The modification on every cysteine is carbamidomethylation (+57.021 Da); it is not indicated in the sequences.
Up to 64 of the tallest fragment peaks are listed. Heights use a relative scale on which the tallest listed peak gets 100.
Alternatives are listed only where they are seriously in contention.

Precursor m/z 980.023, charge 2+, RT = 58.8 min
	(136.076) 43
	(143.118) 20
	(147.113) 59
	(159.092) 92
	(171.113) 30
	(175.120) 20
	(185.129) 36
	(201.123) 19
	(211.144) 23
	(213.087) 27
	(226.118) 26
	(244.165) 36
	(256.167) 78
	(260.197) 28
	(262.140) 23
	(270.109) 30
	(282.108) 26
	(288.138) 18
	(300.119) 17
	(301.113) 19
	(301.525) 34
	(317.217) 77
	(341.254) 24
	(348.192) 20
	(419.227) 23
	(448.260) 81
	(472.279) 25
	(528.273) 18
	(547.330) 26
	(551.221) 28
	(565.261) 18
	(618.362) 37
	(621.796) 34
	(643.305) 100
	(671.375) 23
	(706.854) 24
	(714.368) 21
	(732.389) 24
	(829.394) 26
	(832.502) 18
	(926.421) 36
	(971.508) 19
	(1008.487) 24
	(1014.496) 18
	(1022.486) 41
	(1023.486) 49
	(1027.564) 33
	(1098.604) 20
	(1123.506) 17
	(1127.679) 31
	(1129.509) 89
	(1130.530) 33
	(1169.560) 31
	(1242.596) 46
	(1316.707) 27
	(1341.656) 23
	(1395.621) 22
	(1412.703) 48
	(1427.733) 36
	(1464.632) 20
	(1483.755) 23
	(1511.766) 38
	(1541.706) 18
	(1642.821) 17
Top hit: REEIDSVGAGDIVAVMGLK
How sure: probable
Chemical formula: C83H143N23O29S; Calculated mass: 1958.0143 Da; Explained intensity: 45%; Protein's organism: Streptomyces peucetius; Order not shown by the fragments: R1-I4, S6-V7, G8-G10
Annotated peaks:
	(136.076) 43 <none>
	(143.118) 20 <int. VA-CO>
	(147.113) 59 <y1>
	(159.092) 92 <none>
	(171.113) 30 <int. VA>
	(175.120) 20 <none>
	(185.129) 36 <none>
	(201.123) 19 <none>
	(211.144) 23 <none>
	(213.087) 27 <none>
	(226.118) 26 <none>
	(244.165) 36 <none>
	(256.167) 78 <none>
	(260.197) 28 <y2>
	(262.140) 23 <none>
	(270.109) 30 <none>
	(282.108) 26 <none>
	(288.138) 18 <int. VMG>
	(300.119) 17 <none>
	(301.113) 19 <int. GAGD>
	(301.525) 34 <none>
	(317.217) 77 <y3>
	(341.254) 24 <none>
	(348.192) 20 <none>
	(419.227) 23 <none>
	(448.260) 81 <y4>
	(472.279) 25 <none>
	(528.273) 18 <b4>
	(547.330) 26 <y5>
	(551.221) 28 <none>
	(565.261) 18 <b11^2+>
	(618.362) 37 <y6>
	(621.796) 34 <b12^2+>
	(643.305) 100 <b5>
	(671.375) 23 <none>
	(706.854) 24 <b14^2+>
	(714.368) 21 <none>
	(732.389) 24 <none>
	(829.394) 26 <b7>
	(832.502) 18 <none>
	(926.421) 36 <none>
	(971.508) 19 <precursor-NH3^2+>
	(1008.487) 24 <none>
	(1014.496) 18 <b10>
	(1022.486) 41 <none>
	(1023.486) 49 <none>
	(1027.564) 33 <none>
	(1098.604) 20 <none>
	(1123.506) 17 <none>
	(1127.679) 31 <none>
	(1129.509) 89 <b11>
	(1130.530) 33 <none>
	(1169.560) 31 <none>
	(1242.596) 46 <b12>
	(1316.707) 27 <y14>
	(1341.656) 23 <b13>
	(1395.621) 22 <none>
	(1412.703) 48 <b14>
	(1427.733) 36 <none>
	(1464.632) 20 <none>
	(1483.755) 23 <none>
	(1511.766) 38 <b15>
	(1541.706) 18 <none>
	(1642.821) 17 <b16>

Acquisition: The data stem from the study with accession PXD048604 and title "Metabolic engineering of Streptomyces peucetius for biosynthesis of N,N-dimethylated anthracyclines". In terms of species, the sample is from Streptomyces peucetius subsp. caesius. For digestion, trypsin was used. Recorded with HCD fragmentation (instrument: Q Exactive HF).